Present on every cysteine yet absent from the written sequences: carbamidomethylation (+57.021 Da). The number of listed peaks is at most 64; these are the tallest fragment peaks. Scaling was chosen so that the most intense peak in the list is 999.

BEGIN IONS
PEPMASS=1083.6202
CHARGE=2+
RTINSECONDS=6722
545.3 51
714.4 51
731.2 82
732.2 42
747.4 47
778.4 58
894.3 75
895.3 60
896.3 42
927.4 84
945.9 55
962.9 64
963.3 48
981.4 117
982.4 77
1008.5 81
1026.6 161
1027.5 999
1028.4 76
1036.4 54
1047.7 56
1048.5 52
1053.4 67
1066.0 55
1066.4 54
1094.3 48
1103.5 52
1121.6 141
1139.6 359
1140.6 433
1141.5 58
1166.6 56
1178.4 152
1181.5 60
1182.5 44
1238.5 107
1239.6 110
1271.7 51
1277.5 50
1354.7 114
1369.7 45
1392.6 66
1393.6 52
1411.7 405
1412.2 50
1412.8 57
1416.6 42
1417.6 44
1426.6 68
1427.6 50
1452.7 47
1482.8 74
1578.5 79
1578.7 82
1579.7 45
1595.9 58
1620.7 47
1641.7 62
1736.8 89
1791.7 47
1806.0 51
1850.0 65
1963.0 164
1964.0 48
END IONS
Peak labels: y7 (714.4) | y10 (1027.5) | y11 (1140.6) | y12 (1239.6) | y13 (1354.7) | y14 (1411.7) | y15 (1482.8) | y16 (1595.9) | b10 (927.4) | b11 (1026.6) | b12 (1139.6) | b15 (1452.7) | b18 (1736.8) | b19 (1850.0) | b20 (1963.0) | b11-18 (1008.5) | b12-18 (1121.6) | b17-17 (1620.7) | y10 13C (1028.4) | y11 13C (1141.5) | b20 13C (1964.0)
Candidates:
1. STLLGVLAGDVLPSEGQVLIGK [0.50]
2. STLLGVLAGDVIPSEGQVLIGK [0.50]
Precursor neutral mass: 2165.226 Da

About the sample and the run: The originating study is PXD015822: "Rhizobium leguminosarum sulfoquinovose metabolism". Sampled organism(s): Rhizobium cf. leguminosarum. Digestion enzyme: trypsin. Peptides were fragmented with CID and the spectra were recorded on LTQ Orbitrap Elite. The fragment scans are low resolution (about ±0.5 m/z).